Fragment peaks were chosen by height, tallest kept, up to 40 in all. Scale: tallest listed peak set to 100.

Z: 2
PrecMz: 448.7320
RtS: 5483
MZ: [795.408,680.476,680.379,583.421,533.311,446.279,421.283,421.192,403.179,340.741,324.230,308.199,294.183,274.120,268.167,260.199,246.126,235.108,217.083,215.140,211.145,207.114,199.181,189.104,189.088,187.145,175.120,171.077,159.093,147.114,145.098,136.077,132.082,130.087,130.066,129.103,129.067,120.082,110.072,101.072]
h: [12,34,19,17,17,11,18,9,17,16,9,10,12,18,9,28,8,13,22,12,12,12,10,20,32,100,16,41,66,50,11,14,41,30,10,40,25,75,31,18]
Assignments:
  120.082 F immonium
  129.103 y1-H2O
  130.087 y1-NH3
  147.114 y1
  159.093 W immonium
  189.088 a2
  217.083 b2
  260.199 y2
  403.179 internal-FSW-H2O
  421.192 internal-FSW
  446.279 y3
  533.311 y4
  680.379 y5
  795.408 y6
Sequence: TDFSWLK 0.99
Chemical formula: C43H61N9O12
Monoisotopic mass: 895.4440 Da
Precursor error: +6.1 ppm
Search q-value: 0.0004
Observed mass: 895.449 Da

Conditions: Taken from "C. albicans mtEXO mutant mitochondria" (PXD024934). organism=Candida albicans. Sample details: material: isolated mitochondria; extract: FASP trypsin digest. Proteolysis was carried out with trypsin. MS instrument: LTQ Orbitrap Elite | fragmentation: HCD.